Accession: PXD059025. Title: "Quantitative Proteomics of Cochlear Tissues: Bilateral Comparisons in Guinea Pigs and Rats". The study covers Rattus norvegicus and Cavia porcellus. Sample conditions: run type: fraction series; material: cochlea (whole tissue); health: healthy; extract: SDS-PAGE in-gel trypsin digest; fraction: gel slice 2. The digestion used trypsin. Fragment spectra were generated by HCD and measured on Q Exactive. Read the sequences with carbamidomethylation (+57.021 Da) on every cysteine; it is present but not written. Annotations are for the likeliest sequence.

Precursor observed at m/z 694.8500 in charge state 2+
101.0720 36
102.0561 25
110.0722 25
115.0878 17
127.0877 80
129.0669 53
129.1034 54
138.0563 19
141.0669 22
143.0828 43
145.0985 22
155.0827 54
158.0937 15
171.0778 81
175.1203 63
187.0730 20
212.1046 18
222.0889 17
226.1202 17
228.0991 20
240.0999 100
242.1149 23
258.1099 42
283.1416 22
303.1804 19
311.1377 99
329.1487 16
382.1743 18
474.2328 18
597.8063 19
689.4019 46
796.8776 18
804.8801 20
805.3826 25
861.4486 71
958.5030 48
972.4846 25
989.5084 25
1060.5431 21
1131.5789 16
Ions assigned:
ion	m/z
imm Q	101.07
a1	102.06
internal AA-28	115.09
internal AA	143.08
y1-17	158.09
y1	175.12
b2-18	240.10
b2	258.11
y2	303.18
b3-18	311.14
b3	329.15
b4-18	382.17
y6	689.40
y8	861.45
y9-17	972.48
y9	989.51
y10	1060.54
y11	1131.58
Peptide: EQAAQGDTTALQR (prob. 0.99)
Error: +11.7 ppm
Matched intensity: 50%
Backbone bonds with an ion: 7 of 12
Source protein: Utrophin (Utrn, G3V7L1)
Residues: 1042-1054
Taxon: Rattus norvegicus
Precursor neutral mass: 1387.685 Da